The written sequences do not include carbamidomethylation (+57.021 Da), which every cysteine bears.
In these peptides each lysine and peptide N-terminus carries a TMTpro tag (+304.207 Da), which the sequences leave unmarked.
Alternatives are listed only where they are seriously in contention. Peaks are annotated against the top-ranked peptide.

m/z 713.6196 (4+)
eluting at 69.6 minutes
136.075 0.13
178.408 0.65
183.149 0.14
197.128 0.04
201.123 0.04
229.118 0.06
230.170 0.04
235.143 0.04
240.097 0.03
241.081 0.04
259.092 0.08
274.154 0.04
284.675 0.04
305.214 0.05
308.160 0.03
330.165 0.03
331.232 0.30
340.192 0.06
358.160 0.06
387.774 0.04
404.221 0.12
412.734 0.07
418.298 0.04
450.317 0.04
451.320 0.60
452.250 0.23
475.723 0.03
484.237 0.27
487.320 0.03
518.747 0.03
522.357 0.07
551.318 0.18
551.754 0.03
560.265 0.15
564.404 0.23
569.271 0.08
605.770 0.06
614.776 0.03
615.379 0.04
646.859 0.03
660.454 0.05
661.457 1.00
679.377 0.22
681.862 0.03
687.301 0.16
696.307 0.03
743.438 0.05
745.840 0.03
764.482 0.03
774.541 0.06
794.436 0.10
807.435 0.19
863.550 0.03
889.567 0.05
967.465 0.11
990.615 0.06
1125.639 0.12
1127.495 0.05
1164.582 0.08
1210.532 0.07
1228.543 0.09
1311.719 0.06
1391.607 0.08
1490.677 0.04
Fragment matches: y1 = 451.320, y2 = 564.404, y3 = 661.457, y3^2 = 331.232, y4 = 774.541, y4^2 = 387.774, y5 = 889.567, y6 = 990.615, b1 = 452.250, b2 = 551.318, b3 = 679.377, b4 = 807.435, b5 = 967.465, b6 = 1127.495, b7 = 1228.543, b8 = 1391.607, b9 = 1490.677, b2-64 = 487.320, b3-64 = 615.379, b4-64 = 743.438, b7-18 = 1210.532, int. VE-28 = 201.123, int. VE = 229.118, int. EE-18 = 241.081, int. EE = 259.092, int. ITD = 330.165, int. VEE = 358.160, immonium Y = 136.075, whole tag = 305.214
Proposed peptide: M[Oxidation]VQQCCTYVEEITDLPIK
Confidence: confident, 99%
Also possible: -
PTMs: oxidation on M1
Formula: C111[13C]14H205N25[15N]4O39S3
Share of listed intensity explained: 59%
Bonds covered: 15 of 17
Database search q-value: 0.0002
Source protein: 26S proteasome non-ATPase regulatory subunit 12 (PSMD12, O00232)
Taxon: Homo sapiens

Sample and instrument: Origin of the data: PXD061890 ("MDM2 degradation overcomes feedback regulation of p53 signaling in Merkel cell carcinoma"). organism=Homo sapiens. Peptides were generated by digestion with trypsin. Setup: Orbitrap Fusion Lumos, HCD.